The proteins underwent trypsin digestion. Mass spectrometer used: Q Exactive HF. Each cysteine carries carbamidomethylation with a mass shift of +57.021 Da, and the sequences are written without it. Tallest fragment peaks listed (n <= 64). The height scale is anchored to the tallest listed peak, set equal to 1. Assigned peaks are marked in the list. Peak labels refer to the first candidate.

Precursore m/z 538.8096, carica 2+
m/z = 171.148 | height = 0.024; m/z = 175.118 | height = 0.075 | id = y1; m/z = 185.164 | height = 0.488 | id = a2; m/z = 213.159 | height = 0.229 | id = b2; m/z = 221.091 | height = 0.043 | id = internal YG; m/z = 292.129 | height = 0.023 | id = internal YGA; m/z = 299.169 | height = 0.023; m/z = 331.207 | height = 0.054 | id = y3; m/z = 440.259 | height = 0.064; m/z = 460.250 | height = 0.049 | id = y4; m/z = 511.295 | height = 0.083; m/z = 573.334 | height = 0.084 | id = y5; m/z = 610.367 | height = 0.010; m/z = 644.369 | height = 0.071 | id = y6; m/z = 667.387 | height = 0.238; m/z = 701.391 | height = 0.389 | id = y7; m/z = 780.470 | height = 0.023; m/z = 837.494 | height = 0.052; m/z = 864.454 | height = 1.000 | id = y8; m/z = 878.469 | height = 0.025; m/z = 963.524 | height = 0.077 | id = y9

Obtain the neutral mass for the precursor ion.
Mass (neutral) 1075.605 Da, computed as (m/z − 1.00728) × 2.

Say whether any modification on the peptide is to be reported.
No, none.

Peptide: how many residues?
Residues: 10.

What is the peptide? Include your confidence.
IVYGALEGVR
Estimated probability: 99%

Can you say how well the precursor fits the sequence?
Using the theoretical m/z of 538.8086, one obtains an error of +1.9 ppm.